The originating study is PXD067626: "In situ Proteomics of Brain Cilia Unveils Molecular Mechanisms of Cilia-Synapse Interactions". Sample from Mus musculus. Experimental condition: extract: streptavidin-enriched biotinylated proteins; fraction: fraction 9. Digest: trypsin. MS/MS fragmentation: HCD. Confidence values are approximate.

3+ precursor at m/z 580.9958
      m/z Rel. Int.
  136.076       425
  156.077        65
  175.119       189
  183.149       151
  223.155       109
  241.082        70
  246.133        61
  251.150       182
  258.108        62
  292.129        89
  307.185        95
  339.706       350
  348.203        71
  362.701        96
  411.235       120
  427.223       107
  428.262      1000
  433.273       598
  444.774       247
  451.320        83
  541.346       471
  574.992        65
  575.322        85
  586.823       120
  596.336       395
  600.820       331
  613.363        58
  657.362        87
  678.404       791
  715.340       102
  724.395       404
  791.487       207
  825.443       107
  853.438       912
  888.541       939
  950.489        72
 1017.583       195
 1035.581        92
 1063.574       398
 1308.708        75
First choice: [TMTpro]-QYQEPIHLPGVR (confident, 99%)
Modified residues: a TMTpro tag on the N-terminus
Precursor error: +0.7 ppm
Explained intensity: 90%
Backbone bonds with an ion: 9 of 11
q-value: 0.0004
Taxon: Mus musculus
Specificity: one end was not made by the enzyme
Residues whose order the peaks leave open: P9-V11
What each peak is: imm(Y) 136.076 | y1 175.119 | int(IH-CO) 223.155 | int(IH) 251.150 | int(QE) 258.108 | int(YQ) 292.129 | y6^2 339.706 | int(PIH) 348.203 | y4-NH3 411.235 | y4 428.262 | b1 433.273 | y8^2 444.774 | y5 541.346 | precursor-H2O^3 574.992 | precursor-NH3^3 575.322 | b2 596.336 | b7^2 600.820 | b8^2 657.362 | y6 678.404 | b3 724.395 | y7 791.487 | a4 825.443 | b4 853.438 | y8 888.541 | b5 950.489 | y9 1017.583 | a6 1035.581 | b6 1063.574 | y11 1308.708